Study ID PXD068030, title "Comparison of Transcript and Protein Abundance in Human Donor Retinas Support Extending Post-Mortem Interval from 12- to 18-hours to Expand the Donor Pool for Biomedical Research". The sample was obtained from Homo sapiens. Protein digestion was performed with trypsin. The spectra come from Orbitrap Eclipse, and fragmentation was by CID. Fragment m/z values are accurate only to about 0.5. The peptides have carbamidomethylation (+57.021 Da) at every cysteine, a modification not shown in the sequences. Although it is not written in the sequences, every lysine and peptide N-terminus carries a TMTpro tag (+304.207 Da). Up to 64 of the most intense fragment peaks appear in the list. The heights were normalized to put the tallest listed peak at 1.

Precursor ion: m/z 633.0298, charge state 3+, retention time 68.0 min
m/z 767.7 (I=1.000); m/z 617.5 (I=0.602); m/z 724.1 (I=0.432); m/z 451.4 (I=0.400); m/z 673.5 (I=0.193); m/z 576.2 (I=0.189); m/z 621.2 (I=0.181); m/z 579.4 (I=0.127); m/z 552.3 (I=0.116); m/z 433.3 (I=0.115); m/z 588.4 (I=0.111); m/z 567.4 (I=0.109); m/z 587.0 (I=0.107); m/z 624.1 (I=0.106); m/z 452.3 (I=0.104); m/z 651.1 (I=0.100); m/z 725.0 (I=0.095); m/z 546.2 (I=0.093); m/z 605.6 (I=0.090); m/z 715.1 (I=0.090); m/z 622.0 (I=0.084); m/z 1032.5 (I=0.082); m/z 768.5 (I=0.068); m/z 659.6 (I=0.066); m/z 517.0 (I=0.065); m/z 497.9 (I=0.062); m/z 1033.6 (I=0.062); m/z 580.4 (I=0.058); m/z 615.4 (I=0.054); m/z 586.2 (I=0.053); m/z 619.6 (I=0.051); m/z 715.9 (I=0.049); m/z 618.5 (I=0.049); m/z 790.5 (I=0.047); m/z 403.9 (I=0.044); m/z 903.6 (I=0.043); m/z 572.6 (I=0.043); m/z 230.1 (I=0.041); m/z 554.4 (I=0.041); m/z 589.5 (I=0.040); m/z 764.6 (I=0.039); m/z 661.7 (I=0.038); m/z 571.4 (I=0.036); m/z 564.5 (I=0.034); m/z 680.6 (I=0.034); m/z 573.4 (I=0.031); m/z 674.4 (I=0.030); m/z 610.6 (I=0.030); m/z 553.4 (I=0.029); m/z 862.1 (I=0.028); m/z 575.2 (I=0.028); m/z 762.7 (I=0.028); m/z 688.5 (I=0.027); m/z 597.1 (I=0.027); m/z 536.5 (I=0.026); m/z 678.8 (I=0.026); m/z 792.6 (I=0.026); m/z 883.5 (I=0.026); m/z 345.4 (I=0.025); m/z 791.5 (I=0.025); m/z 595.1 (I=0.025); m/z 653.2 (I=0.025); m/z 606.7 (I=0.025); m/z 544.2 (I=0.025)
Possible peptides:
1) ALWDIETGQQK (prob. 0.75)
2) something unlisted (prob. 0.25)
Precursor neutral mass: 1896.068 Da
Matched peaks:
451.4 y(1)
579.4 y(2)
764.6 y(4)
497.9 y(6)++
554.4 y(7)++
790.5 b(4)
903.6 b(5)
1032.5 b(6)
517.0 b(6)++
567.4 b(7)++
724.1 b(10)++
587.0 b(8)-H2O++
651.1 b(9)-H2O++
715.1 b(10)-H2O++
433.3 y(5)++ or y(1)-H2O
580.4 y(2) 13C
791.5 b(4) 13C
1033.6 b(6) 13C